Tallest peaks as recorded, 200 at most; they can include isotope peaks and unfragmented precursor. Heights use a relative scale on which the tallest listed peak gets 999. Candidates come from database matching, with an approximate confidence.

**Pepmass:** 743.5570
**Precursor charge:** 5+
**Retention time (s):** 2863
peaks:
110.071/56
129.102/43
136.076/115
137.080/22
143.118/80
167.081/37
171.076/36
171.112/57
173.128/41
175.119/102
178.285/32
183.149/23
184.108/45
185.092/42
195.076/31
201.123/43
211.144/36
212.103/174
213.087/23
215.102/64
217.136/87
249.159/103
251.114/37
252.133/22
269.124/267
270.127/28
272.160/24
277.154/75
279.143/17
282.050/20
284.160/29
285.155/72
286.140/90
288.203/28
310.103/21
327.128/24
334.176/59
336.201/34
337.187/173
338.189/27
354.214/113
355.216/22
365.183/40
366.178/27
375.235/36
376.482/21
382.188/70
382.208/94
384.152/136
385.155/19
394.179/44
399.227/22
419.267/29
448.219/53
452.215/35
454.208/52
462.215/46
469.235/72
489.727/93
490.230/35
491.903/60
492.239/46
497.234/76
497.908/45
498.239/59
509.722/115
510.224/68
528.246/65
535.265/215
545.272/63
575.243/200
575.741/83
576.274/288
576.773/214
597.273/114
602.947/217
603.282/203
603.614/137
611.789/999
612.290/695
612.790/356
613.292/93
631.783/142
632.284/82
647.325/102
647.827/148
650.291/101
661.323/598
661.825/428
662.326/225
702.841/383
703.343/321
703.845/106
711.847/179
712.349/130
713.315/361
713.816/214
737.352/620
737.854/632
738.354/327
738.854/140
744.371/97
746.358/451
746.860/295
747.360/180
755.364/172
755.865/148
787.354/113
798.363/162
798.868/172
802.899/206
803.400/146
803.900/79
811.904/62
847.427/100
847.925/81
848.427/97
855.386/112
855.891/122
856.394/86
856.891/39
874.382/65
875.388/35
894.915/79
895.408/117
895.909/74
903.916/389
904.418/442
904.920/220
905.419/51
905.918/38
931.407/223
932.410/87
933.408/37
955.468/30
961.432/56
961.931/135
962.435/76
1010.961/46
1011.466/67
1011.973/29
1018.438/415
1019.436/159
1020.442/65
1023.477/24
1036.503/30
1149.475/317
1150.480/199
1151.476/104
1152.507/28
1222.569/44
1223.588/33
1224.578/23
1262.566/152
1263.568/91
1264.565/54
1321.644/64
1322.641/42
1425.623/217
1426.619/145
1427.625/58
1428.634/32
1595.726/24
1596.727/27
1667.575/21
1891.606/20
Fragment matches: 175.119 y1 +R; 288.203 y2 +I; 375.235 y3 +S; 535.265 y4 +C[+57.0215]; 650.291 y5 +D; 787.354 y6 +H; 394.179 y6(2+); 874.382 y7 +S; 931.407 y8 +G; 1018.438 y9 +S; 509.722 y9(2+); 1149.475 y10 +M; 575.243 y10(2+); 1262.566 y11 +L; 631.783 y11(2+); 1425.623 y12 +Y; 713.315 y12(2+); 1595.726 y14 +GI; 798.363 y14(2+); 855.386 y15(2+) +N; 903.916 y16(2+) +P; 602.947 y16(3+); 961.432 y17(2+) +D; 1010.961 y18(2+) +V; 382.188 b3 +MIH; 462.215 b8(2+); 1036.503 b9 +L; 576.274 b10(2+) +D; 1222.569 b11 +A; 611.789 b11(2+); 1321.644 b12 +V; 661.323 b12(2+); 711.847 b13(2+) +T; 755.364 b14(2+) +S; 811.904 b15(2+) +L; 847.427 b16(2+) +A; 894.915 y16-H2O(2+); 895.408 y16-NH3(2+); 702.841 b13-H2O(2+); 746.358 b14-H2O(2+); 802.899 b15-H2O(2+); 217.136 a2; 143.118 int(VA-CO); 171.112 int(VA); 173.128 int(VT-CO); 184.108 int(PN-CO); 185.092 int(DP-CO); 201.123 int(VT); 212.103 int(PN); 213.087 int(DP); 215.102 int(VD); 249.159 int(IY-CO); 269.124 int(PNG); 272.160 int(AVT); 277.154 int(IY); 285.155 int(NGI); 286.140 int(DAV); 327.128 int(DPN); 334.176 int(GIY); 366.178 int(HLD); 382.208 int(PNGI); 384.152 int(DPNG); 448.219 int(NGIY); 545.272 int(PNGIY); 110.071 H immonium; 136.076 Y immonium; 137.080 Y immonium isotope; 270.127 int(PNG) isotope; 385.155 int(DPNG) isotope; 510.224 y9(2+) isotope; 575.741 y10(2+) isotope; 576.773 b10(2+) isotope; 603.282 y16(3+) isotope; 603.614 y16(3+) 2nd isotope; 612.290 b11(2+) isotope; 612.790 b11(2+) 2nd isotope; 613.292 b11(2+) 3rd isotope; 632.284 y11(2+) isotope; 661.825 b12(2+) isotope; 662.326 b12(2+) 2nd isotope; 703.343 b13-H2O(2+) isotope; 703.845 b13-H2O(2+) 2nd isotope; 712.349 b13(2+) isotope; 713.816 y12(2+) isotope; 746.860 b14-H2O(2+) isotope; 747.360 b14-H2O(2+) 2nd isotope; 755.865 b14(2+) isotope; 798.868 y14(2+) isotope; 803.400 b15-H2O(2+) isotope; 803.900 b15-H2O(2+) 2nd isotope; 847.925 b16(2+) isotope; 848.427 b16(2+) 2nd isotope; 855.891 y15(2+) isotope; 856.394 y15(2+) 2nd isotope; 856.891 y15(2+) 3rd isotope; 875.388 y7 isotope; 895.909 y16-NH3(2+) isotope; 904.418 y16(2+) isotope; 904.920 y16(2+) 2nd isotope; 905.419 y16(2+) 3rd isotope; 932.410 y8 isotope; 933.408 y8 2nd isotope; 1011.466 y18(2+) isotope; 1011.973 y18(2+) 2nd isotope; 1019.436 y9 isotope; 1020.442 y9 2nd isotope; 1150.480 y10 isotope; 1151.476 y10 2nd isotope; 1263.568 y11 isotope; 1264.565 y11 2nd isotope; 1322.641 b12 isotope; 1426.619 y12 isotope; 1427.625 y12 2nd isotope; 1428.634 y12 3rd isotope; 1596.727 y14 isotope
Shortlist: {"MIHSM[+15.9949]VAHLDAVTSLAVDPNGIYLMSGSHDC[+57.0215]SIR": "95%"}
Modified residues: oxidation on M5 and carbamidomethylation on C31 | Formula: C157H253N45O51S4 | Precursor error: +0.4 ppm | Intensity explained: 80% | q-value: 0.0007 | Protein match: Striatin-3 (STRN3, Q13033) | Protein positions: 715-748 | Taxon: Homo sapiens | Residues the ladder does not order: M1-H3, S4-H8, G21-I22

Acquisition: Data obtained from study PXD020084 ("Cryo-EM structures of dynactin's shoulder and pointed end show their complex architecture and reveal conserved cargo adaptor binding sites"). Sample species: Homo sapiens. Conditions of this sample: run type: fraction series; material: purified dynactin complex from brain; treatment: BS3 crosslinking; dose: 1.5 mM BS3; time: 2 hours crosslinking at 4 °C; extract: peptide size exclusion crosslink enrichment; fraction: SEC fraction 9. The peptides come from proteins digested with trypsin. Run on Orbitrap Fusion Lumos.